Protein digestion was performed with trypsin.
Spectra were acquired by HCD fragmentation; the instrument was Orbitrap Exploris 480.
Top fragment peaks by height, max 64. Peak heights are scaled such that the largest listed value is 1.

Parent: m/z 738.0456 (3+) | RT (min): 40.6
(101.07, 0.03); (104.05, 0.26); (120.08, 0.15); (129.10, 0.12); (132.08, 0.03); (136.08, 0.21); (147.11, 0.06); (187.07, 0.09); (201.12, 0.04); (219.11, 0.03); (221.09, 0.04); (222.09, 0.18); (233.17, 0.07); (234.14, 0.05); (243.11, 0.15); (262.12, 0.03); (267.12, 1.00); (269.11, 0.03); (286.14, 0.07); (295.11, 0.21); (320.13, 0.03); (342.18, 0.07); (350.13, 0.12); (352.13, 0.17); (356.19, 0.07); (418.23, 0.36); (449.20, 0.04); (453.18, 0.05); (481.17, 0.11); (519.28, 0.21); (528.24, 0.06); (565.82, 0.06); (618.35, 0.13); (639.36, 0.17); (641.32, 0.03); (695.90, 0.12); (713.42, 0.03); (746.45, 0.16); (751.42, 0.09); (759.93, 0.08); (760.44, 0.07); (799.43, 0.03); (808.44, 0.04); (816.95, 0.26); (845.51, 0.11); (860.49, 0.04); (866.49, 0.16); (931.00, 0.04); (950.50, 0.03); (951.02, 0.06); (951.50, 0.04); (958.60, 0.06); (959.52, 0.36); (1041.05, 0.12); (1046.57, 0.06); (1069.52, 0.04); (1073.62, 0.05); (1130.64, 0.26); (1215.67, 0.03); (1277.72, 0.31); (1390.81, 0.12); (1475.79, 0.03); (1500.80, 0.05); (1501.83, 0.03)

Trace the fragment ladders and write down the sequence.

Precursor m/z 738.0456 at 3+ works out to 2211.115 Da neutral mass.

y ladder (C-terminus first), start = water + proton (19.018):
y1 147.11: +128.09 = K
y2 234.14: +87.03 = S
y4 418.23: +184.09 = possibly P + S
y5 519.28: +101.05 = T
y6 618.35: +99.07 = V
y7 746.45: +128.10 = K
y8 845.51: +99.06 = V
y9 958.60: +113.09 = L/I
y10 1073.62: +115.02 = D
y11 1130.64: +57.02 = G
y12 1277.72: +147.08 = F
y13 1390.81: +113.09 = L/I
What is left from the last y ion to MH+: 821.31 = residues left unassigned

The b-ion series, read from the N-terminus, with a start of 1.007 (one proton):
b2 295.11: +294.10 = possibly F + M(+15.99), or M + Y
b3 352.13: +57.02 = G
b4 481.17: +129.04 = E

b 481.17 plus y 1390.81 differs from the neutral mass plus two protons by 341.15 = residues left unassigned

These singly charged ions give only part of the sequence: [294.10]GE[341.15]LFGDLVKVT[184.09]SK. L stands for leucine or isoleucine, which have the same mass.

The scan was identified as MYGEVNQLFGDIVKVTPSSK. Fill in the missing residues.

294.10 Da is MY, whose residues add up to 294.104.
341.15 Da is VNQ, whose residues add up to 341.170.
184.09 Da is PS, whose residues add up to 184.085.
Whole peptide: calculated 2211.125 Da, measured 2211.115.

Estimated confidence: 90%
Annotation:
immonium Q: 101.07
immonium M: 104.05
immonium F: 120.08
y1-18: 129.10
immonium Y: 136.08
y1: 147.11
internal GE: 187.07
internal VT: 201.12
internal YG: 221.09
y2: 234.14
internal NQ: 243.11
a2: 267.12
internal GEV: 286.14
b2: 295.11
internal FGD: 320.13
internal VNQ: 342.18
internal YGE: 350.13
b3: 352.13
internal NQL: 356.19
y4: 418.23
internal YGEV: 449.20
a4: 453.18
b4: 481.17
y5: 519.28
y11(2+): 565.82
y6: 618.35
y12(2+): 639.36
y13(2+): 695.90
y7: 746.45
y14-17(2+): 751.42
y14(2+): 759.93
y15-17(2+): 808.44
y15(2+): 816.95
y8: 845.51
y16(2+): 866.49
y17(2+): 931.00
y18-18(2+): 950.50
y18-17(2+): 951.02
y9: 958.60
y18(2+): 959.52
y19(2+): 1041.05
y10: 1073.62
y11: 1130.64
y12: 1277.72
y13: 1390.81
y14-17: 1501.83